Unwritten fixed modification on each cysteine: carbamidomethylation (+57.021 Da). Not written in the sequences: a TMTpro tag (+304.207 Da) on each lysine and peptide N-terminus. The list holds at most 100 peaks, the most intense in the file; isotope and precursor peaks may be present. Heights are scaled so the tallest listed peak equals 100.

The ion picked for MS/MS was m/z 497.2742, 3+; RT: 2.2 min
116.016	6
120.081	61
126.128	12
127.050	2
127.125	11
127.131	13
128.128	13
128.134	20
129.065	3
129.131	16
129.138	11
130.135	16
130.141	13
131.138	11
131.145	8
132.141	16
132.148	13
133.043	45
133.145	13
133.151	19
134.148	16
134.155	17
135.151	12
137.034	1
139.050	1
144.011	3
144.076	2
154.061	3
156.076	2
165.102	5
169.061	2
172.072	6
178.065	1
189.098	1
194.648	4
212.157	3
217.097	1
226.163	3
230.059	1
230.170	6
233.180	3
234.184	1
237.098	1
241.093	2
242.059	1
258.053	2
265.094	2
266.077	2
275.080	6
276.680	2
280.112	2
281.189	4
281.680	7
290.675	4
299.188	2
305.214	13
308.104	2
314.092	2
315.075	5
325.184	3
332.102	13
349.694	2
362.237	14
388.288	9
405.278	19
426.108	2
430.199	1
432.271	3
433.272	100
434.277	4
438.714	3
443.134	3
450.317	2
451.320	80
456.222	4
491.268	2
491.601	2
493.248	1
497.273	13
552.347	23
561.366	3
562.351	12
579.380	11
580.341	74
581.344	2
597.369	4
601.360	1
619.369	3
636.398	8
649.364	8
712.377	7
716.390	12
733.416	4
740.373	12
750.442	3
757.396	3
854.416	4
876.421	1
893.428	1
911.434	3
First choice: GAFCNGQK [high]
Mods: only the fixed ones
Molecular formula: C52[13C]14H106N14[15N]4O18S
Mass error: +0.2 ppm
Backbone bonds with an ion: 7 of 7
Protein: Inositol monophosphatase 1 (IMPA1, P29218)
Location: 138-145
Neutral mass: 1488.801 Da
Residues whose order the peaks leave open: none
Assigned peaks: 120.081: imm. F; 126.128: reporter; 127.125: reporter; 127.131: reporter; 128.128: reporter; 128.134: reporter; 129.131: reporter; 129.138: reporter; 130.135: reporter; 130.141: reporter; 131.138: reporter; 131.145: reporter; 132.141: reporter; 132.148: reporter; 133.043: imm. C(cam); 133.145: reporter; 133.151: reporter; 134.148: reporter; 134.155: reporter; 135.151: reporter; 144.076: internal NG-CO; 172.072: internal NG; 226.163: y_1++; 275.080: internal CN; 280.112: internal FC-CO; 281.680: y_2-NH3++; 305.214: tag ion; 308.104: internal FC; 332.102: internal CNG; 362.237: b_1; 405.278: a_2; 433.272: b_2; 434.277: b_2 isotope; 451.320: y_1; 491.268: prec-H2O+++; 491.601: prec-NH3+++; 497.273: prec+++; 552.347: a_3; 561.366: y_2-H2O; 562.351: y_2-NH3; 579.380: y_2; 580.341: b_3; 581.344: b_3 isotope; 619.369: y_3-NH3; 636.398: y_3; 712.377: a_4; 733.416: y_4-NH3; 740.373: b_4; 750.442: y_4; 854.416: b_5; 893.428: b_6-H2O; 911.434: b_6

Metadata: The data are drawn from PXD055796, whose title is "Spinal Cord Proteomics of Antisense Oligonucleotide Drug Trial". Sample: Homo sapiens. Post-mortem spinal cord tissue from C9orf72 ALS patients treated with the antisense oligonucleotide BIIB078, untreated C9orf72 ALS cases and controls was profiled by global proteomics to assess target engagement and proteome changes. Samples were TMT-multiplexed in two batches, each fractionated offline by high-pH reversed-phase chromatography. Sample details: run type: fraction series; material: spinal cord tissue; extract: high-pH reversed-phase peptide fraction; fraction: 05. Proteolysis was carried out with trypsin. Acquisition: HCD on Orbitrap Astral.